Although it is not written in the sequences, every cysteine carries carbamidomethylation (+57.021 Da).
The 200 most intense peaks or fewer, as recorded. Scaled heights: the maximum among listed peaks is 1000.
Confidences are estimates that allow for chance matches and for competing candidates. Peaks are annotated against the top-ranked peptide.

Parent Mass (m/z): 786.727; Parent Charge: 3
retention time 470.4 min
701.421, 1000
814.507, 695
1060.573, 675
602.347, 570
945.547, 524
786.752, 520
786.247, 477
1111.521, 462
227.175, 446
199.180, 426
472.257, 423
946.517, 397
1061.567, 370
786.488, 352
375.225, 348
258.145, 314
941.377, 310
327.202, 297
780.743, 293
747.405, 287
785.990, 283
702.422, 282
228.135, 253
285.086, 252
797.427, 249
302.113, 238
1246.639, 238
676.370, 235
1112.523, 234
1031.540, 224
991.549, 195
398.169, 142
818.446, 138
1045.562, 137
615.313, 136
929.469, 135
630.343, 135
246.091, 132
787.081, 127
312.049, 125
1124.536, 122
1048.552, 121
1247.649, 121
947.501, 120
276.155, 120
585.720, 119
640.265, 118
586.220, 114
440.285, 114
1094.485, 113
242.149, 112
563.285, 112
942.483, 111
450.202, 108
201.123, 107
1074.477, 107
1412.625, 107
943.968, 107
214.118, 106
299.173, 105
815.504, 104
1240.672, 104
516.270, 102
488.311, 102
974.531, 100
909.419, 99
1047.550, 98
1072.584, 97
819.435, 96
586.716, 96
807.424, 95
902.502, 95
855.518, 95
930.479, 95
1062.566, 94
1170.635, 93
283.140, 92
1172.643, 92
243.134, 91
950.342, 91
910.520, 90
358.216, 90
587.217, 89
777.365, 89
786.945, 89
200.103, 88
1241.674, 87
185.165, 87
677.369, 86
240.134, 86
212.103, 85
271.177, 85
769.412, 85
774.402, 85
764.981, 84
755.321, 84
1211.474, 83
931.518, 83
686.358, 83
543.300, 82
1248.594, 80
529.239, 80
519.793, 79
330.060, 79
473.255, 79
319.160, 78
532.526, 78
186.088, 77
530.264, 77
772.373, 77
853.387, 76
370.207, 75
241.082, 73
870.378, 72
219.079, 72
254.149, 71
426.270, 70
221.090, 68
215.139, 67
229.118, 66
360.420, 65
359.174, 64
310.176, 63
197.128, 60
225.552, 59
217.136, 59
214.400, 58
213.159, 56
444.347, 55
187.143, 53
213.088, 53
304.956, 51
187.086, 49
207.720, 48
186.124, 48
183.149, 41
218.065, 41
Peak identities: 185.165: int. LV-CO, 186.088: int. AN, 186.124: int. VN-CO, 199.180: a(2), 201.123: int. VE-CO, 212.103: int. NP, 213.159: int. LV, 214.118: int. VN, 227.175: b(2), 228.135: int. NI, 229.118: int. VE, 246.091: int. MN, 258.145: y(2)-H2O, 276.155: y(2), 283.140: int. NPA, 302.113: int. WD, 327.202: int. LVN, 358.216: b(3), 359.174: int. LMN, 375.225: y(3), 398.169: int. PAND, 426.270: int. VNIV, 440.285: int. LVNI, 472.257: b(4), 488.311: y(4), 602.347: y(5), 615.313: y(10)-NH3 2+, 701.421: y(6), 702.422: y(6) isotope, 814.507: y(7), 815.504: y(7) isotope, 909.419: b(9)-NH3, 945.547: y(8), 1060.573: y(9), 1094.485: b(11)-NH3, 1111.521: b(11), 1112.523: b(11) isotope, 1246.639: y(10), 1247.649: y(10) isotope, 1412.625: b(13)
Candidate: LLMNPANDGGQWDMLVNIVEK isolated at M+1 (favoured, 80%); LLMNPAN(deam)DGGQWDMLVNIVEK (outside chance, 5%)
The extra dalton could be deamidation or an isotope peak.
Taxon: Homo sapiens

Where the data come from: Species of origin: Homo sapiens. Ion dissociation was performed by HCD.